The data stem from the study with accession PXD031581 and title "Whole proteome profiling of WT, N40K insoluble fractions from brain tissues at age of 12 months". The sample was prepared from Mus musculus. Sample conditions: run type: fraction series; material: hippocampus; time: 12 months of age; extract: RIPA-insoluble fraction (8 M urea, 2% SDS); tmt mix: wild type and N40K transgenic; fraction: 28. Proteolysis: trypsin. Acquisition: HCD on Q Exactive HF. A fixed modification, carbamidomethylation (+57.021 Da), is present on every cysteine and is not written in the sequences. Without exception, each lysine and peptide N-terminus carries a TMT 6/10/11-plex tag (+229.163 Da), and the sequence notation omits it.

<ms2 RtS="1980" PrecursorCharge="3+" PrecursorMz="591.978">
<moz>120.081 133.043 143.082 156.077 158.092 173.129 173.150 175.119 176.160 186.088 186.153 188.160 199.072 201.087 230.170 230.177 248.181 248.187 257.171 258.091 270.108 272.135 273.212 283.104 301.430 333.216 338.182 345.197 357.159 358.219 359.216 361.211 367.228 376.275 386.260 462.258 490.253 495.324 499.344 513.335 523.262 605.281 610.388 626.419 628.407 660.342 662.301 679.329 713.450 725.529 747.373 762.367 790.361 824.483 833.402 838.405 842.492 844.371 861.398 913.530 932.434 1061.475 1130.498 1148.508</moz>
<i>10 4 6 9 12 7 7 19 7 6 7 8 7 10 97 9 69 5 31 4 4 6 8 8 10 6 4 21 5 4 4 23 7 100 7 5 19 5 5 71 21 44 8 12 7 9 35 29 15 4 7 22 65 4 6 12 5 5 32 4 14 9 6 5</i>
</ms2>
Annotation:
376.275 → y1 +K
513.335 → y2 +H
257.171 → y2^2+
626.419 → y3 +L
713.450 → y4 +S
842.492 → y5 +E
913.530 → y6 +A
361.211 → b1 +M
490.253 → b2 +E
605.281 → b3 +D
662.301 → b4 +G
790.361 → b5 +Q
861.398 → b6 +A
932.434 → b7 +A
1061.475 → b8 +E
1148.508 → b9 +S
495.324 → y2-18
824.483 → y5-18
844.371 → b6-17
1130.498 → b9-18
333.216 → a1
462.258 → a2
762.367 → a5
833.402 → a6
143.082 → internal AA
158.092 → internal GQ-28
186.088 → internal GQ
201.087 → internal AE
338.182 → internal SLH
230.170 → intact tag
Possible identities:
1. MEDGQAAESLHK | almost certain, 99%
Formula: C69[13C]8H126N18[15N]2O25S | Intensity explained: 66% | Cleavages seen: 11 of 11 | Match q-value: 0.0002 | Protein: Neurofibromin (Nf1, Q04690) | Position in protein: 801-812 | Species: Mus musculus